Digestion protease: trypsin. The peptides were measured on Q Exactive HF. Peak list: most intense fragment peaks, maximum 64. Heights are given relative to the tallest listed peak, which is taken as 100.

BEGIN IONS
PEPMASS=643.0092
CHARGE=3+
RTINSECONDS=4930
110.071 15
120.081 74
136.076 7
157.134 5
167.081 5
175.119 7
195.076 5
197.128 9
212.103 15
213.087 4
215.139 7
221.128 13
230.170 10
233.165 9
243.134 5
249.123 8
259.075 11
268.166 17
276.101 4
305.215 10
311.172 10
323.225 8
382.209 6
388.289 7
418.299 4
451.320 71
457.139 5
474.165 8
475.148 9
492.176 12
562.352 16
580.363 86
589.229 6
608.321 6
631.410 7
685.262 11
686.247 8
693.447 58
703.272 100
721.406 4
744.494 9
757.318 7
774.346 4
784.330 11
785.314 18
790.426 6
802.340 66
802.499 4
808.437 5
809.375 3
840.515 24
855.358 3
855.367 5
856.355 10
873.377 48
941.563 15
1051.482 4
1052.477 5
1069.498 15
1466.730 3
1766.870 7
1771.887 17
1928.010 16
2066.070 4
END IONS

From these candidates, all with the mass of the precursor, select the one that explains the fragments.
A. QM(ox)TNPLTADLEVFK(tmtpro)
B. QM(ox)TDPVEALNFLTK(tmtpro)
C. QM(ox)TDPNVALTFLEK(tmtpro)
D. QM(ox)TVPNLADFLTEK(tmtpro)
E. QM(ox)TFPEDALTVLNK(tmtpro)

The answer is C.

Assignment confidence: confident, 99%
Annotated peaks: 451.320 (y1), 580.363 (y2), 693.447 (y3), 840.515 (y4), 941.563 (y5), 276.101 (b2), 492.176 (b4), 589.229 (b5), 703.272 (b6), 802.340 (b7), 873.377 (b8), 562.352 (y2-H2O), 212.103 (b2-CH4SO), 259.075 (b2-NH3), 474.165 (b4-H2O), 475.148 (b4-NH3), 685.262 (b6-H2O), 686.247 (b6-NH3), 784.330 (b7-H2O), 785.314 (b7-NH3), 809.375 (b8-CH4SO), 855.367 (b8-H2O), 856.355 (b8-NH3), 1069.498 (b10-H2O), 774.346 (a7), 197.128 (internal LT-H2O), 213.087 (internal DP), 215.139 (internal LT), 221.128 (internal TF-CO), 243.134 (internal LE), 249.123 (internal TF), 311.172 (internal PNV), 382.209 (internal PNVA), 120.081 (imm F), 305.215 (whole tag)